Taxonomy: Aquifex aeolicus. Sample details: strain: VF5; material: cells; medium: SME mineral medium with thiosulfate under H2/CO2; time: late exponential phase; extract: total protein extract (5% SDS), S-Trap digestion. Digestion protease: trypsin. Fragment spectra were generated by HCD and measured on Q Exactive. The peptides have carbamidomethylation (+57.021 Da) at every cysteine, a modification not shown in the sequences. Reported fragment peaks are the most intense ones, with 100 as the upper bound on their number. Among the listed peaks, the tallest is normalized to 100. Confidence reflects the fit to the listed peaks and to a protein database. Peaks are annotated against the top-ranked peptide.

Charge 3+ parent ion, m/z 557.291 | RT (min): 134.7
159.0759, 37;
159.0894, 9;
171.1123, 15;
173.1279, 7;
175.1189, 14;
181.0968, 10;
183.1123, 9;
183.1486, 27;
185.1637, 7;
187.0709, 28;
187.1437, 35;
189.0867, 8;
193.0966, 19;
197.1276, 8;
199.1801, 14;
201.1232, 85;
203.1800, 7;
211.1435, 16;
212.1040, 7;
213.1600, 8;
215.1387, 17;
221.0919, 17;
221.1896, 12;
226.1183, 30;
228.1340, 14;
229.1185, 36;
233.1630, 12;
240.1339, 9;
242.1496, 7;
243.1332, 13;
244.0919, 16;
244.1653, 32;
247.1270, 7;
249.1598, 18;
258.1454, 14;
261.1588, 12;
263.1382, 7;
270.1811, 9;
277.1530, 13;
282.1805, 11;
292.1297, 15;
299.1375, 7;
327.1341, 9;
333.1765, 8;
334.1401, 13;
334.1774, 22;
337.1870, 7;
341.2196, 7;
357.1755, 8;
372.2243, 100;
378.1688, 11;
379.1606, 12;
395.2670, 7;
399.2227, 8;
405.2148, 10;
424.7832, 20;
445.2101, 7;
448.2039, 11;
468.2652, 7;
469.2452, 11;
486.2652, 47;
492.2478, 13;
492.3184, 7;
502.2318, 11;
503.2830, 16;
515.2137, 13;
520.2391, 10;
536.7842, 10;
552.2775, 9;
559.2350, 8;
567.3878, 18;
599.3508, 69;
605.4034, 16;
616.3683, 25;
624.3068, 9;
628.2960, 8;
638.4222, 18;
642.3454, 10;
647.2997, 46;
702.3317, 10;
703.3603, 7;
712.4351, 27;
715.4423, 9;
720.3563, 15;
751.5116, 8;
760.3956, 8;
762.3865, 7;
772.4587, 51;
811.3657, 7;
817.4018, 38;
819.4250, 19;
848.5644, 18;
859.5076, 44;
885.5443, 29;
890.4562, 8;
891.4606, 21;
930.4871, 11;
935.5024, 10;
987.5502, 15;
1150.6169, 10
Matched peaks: y3 at 372.2243, y4 at 486.2652, y5 at 599.3508, y6 at 712.4351, y7 at 859.5076, y8 at 987.5502, y9 at 1150.6169, b2 at 187.0709, b3 at 244.0919, b5 at 520.2391, b7 at 811.3657, y2-NH3 at 258.1454, y4-NH3 at 469.2452, b5-H2O at 502.2318, a2 at 159.0759, a5 at 492.2478, int(GYL) at 334.1774, int(ILN) at 341.2196, int(LYQ) at 405.2148, int(LYQF) at 552.2775
Top candidate: GEGYLYQFILNPQK
Confidence in the match: 99%
Other contenders: none
Calculated monoisotopic mass: 1668.8512 Da
Cleavages seen: 9 of 13
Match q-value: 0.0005
Source protein: Cytochrome c (cyc, O66458)
Protein positions: 151-164
Measured neutral mass: 1668.851 Da
Stretches of unproven order: G1-E2, Y4-L5, P12-K14